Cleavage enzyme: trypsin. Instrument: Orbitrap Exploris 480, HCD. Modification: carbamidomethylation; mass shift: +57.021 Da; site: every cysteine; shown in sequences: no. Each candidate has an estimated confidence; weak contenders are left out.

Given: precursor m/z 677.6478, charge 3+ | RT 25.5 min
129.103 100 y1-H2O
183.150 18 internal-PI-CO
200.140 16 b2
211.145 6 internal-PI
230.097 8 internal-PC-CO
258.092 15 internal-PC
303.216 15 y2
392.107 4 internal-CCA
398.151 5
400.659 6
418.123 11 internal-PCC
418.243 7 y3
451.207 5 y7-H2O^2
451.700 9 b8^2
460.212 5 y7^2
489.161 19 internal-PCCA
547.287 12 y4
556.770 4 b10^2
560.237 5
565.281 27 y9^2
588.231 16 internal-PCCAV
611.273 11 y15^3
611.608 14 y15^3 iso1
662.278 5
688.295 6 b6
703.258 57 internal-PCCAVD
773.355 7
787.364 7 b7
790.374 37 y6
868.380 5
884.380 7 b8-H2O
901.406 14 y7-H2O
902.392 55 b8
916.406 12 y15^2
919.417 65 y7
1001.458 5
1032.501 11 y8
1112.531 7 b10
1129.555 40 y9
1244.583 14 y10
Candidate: AKPCCAVDPIENEEDRK (prob. 99%)
Mods: only the fixed ones; Elemental formula: C82H135N25O31S2; Error: +0.9 ppm; Bond coverage: 10 of 16; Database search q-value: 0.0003; Precursor neutral mass: 2029.922 Da; Termini: one end was not made by the enzyme